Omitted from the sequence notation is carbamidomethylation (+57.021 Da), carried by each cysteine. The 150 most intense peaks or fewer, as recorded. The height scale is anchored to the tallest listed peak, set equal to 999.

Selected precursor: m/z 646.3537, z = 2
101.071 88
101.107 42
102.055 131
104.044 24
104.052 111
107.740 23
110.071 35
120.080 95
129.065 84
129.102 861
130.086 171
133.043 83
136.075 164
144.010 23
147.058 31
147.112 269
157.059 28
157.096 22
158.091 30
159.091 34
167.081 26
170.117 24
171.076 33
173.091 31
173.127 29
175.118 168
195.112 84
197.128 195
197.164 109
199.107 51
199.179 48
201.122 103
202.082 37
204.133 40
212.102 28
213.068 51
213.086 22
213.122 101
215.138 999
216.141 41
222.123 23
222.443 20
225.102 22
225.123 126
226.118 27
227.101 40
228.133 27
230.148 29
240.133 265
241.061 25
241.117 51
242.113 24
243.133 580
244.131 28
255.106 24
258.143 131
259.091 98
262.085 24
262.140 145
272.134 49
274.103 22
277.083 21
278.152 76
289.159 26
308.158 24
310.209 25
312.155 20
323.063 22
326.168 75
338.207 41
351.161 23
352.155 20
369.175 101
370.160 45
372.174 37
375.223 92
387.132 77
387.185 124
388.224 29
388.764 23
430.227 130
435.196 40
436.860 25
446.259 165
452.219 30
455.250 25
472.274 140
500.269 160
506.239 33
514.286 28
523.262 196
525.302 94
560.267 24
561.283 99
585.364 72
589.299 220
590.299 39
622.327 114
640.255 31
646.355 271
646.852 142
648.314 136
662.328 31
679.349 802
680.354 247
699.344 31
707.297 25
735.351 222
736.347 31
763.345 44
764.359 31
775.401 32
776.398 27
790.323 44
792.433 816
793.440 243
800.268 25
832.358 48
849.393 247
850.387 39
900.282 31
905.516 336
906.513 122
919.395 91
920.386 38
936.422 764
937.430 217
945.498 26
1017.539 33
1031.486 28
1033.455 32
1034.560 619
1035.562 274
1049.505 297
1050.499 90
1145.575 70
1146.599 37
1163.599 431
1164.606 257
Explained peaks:
m/z 175.118: y_1 +R
m/z 289.159: y_2 +N
m/z 452.219: y_3 +Y
m/z 523.262: y_4 +A
m/z 622.327: y_5 +V
m/z 679.349: y_6 +G
m/z 792.433: y_7 +L
m/z 905.516: y_8 +I
m/z 1034.560: y_9 +E
m/z 1163.599: y_10 +E
m/z 258.143: b_2 +KE
m/z 387.185: b_3 +E
m/z 500.269: b_4 +I
m/z 158.091: y_1-NH3
m/z 272.134: y_2-NH3
m/z 435.196: y_3-NH3
m/z 662.328: y_6-NH3
m/z 775.401: y_7-NH3
m/z 1017.539: y_9-NH3
m/z 240.133: b_2-H2O
m/z 241.117: b_2-NH3
m/z 369.175: b_3-H2O
m/z 370.160: b_3-NH3
m/z 101.107: a_1
m/z 230.148: a_2
m/z 472.274: a_4
m/z 646.355: prec²⁺
m/z 228.133: int. GVA
m/z 372.174: int. EEI
m/z 102.055: immonium E
m/z 136.075: immonium Y
m/z 646.852: prec²⁺ 13C
m/z 680.354: y_6 13C
m/z 776.398: y_7-NH3 13C
m/z 793.440: y_7 13C
m/z 906.513: y_8 13C
m/z 1035.562: y_9 13C
m/z 1164.606: y_10 13C
Interpretation: KEEILGVAYNR (99%)
Modifications: none
Elemental formula: C57H94N16O18
Calculated mass: 1290.6932 Da
Explained intensity: 42%
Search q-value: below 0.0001
Protein: FERMT2 (MEDL_4522, A0A8S3PYD6)
Residues: 575-585
Measured neutral mass: 1290.693 Da

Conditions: The sample was obtained from Mytilus edulis. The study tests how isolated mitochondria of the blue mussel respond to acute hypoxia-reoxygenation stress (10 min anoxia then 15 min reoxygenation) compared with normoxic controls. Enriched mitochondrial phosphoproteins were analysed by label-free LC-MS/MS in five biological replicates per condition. Recorded for this sample: material: digestive gland mitochondria; extract: phosphoprotein enrichment; treatment: normoxic control. The proteins underwent trypsin digestion. MS/MS acquired on Q Exactive.